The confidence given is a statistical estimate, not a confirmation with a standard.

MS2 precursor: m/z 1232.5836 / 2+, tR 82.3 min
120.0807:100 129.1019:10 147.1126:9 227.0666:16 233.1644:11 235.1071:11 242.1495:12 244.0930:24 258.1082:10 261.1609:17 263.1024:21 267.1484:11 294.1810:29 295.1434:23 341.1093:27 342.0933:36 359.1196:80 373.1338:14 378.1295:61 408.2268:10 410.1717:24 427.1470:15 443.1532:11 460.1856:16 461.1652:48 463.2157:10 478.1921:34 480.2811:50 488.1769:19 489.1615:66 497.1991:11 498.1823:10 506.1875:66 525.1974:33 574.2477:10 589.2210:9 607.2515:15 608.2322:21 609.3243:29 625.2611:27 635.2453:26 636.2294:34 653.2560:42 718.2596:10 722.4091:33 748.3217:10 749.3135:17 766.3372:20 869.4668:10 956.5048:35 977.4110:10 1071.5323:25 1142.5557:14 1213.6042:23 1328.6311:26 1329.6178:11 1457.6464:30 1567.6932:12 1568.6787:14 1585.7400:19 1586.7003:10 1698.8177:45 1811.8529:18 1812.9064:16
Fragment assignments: immonium F at 120.0807, y1-18 at 129.1019, y1 at 147.1126, b2-17 at 227.0666, int(FI-28) at 233.1644, int(SF) at 235.1071, int(LQ) at 242.1495, b2 at 244.0930, int(QE) at 258.1082, int(FI) at 261.1609, int(DF) at 263.1024, int(FF-28) at 267.1484, y2 at 294.1810, int(FF) at 295.1434, b3-18 at 341.1093, b3-17 at 342.0933, b3 at 359.1196, int(QED) at 373.1338, int(DDF) at 378.1295, int(FFI) at 408.2268, int(DFF) at 410.1717, int(DSFL) at 463.2157, a4 at 478.1921, y4 at 480.2811, b4-18 at 488.1769, b4-17 at 489.1615, b4 at 506.1875, int(DDFF) at 525.1974, y5 at 609.3243, a5 at 625.2611, b5-18 at 635.2453, b5-17 at 636.2294, b5 at 653.2560, y6 at 722.4091, b6-18 at 748.3217, b6-17 at 749.3135, b6 at 766.3372, y7 at 869.4668, y8 at 956.5048, y9 at 1071.5323, y11 at 1213.6042, y12 at 1328.6311, y14 at 1585.7400, y15 at 1698.8177
Sequence: QDDFFILQEDAADSFLESVFK
Estimated probability: 99%
Formula: C113H162N24O38 | Monoisotopic mass: 2463.1482 Da | Precursor mass error: +1.8 ppm | Explained intensity: 80% | From protein: Unconventional myosin-If (MYO1F, O00160) | Residues: 828-848 | Species: Homo sapiens | Measured neutral mass: 2463.153 Da | Order not shown by the fragments: Q1-D2, Q8-E9, S18-V19

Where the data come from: Sample: Homo sapiens. Sample conditions: clinical group: histologically normal; time: adult; material: B cells; extract: basic reversed-phase peptide fractionation; method: basic reversed-phase fractionation, LTQ Orbitrap Elite; fraction: 20. Enzyme used for proteolysis: trypsin. The method of fragmentation was HCD.